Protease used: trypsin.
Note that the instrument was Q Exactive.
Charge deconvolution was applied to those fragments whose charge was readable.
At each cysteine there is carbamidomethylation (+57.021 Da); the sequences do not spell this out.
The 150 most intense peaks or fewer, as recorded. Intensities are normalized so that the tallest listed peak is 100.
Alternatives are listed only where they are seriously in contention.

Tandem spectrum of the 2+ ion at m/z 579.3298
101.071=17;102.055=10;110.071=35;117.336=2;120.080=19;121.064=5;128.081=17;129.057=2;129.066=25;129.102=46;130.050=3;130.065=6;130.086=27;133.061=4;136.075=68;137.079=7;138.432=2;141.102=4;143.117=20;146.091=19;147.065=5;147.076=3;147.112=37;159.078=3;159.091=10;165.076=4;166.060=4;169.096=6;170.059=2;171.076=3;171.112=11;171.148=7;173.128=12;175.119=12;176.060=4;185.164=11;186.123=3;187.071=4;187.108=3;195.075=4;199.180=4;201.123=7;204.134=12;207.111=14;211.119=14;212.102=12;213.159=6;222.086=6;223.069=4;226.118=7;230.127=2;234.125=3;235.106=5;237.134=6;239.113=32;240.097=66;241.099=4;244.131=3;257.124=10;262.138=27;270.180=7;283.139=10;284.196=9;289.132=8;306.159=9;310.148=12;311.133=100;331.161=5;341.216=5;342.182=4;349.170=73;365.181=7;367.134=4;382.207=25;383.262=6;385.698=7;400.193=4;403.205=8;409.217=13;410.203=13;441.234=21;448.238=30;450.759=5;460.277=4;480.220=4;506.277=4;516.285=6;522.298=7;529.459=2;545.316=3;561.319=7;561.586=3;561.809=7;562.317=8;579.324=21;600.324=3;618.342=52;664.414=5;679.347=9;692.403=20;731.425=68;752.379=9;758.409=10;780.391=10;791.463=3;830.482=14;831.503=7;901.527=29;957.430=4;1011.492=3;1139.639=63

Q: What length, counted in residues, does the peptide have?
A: Its length is 11 residues.

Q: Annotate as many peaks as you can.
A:
- 311.133: b3-NH3
- 349.170: y3
- 731.425: y7
- 240.097: b2-NH3
- 618.342: y6
- 129.102: y1-H2O
- 147.112: y1
- 239.113: b2-H2O
- 448.238: y4
- 901.527: y9
- 130.086: y1-NH3
- 262.138: y2
- 579.324: p^2
- 692.403: b7-H2O
- 143.117: int(AV-CO)
- 101.071: a1
- 410.203: b4-NH3
- 409.217: b4-H2O
- 310.148: b3-H2O
- 171.112: int(AV)
- 185.164: int(VL-CO)
- 257.124: b2
- 284.196: int(AVL)
- 522.298: b5-H2O
- 270.180: int(VLG)
- 561.319: y5
- 383.262: int(VLGL)
- 213.159: int(VL)
- 169.096: int(VS-H2O)
- 331.161: y3-H2O
- 341.216: int(AVLG)
- 241.099: b2-NH3+i
- 187.108: int(VS)
- 244.131: y2-H2O

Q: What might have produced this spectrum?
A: QQAVLGLVSDK
Confidence: 99%

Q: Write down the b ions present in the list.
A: b2.

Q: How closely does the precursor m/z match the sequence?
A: Referenced to the computed m/z of 579.3299, the error is -0.1 ppm.

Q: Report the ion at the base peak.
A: m/z 311.133 represents b3-NH3, namely the first 3 residues (QQA), charge 1+ after loss of ammonia.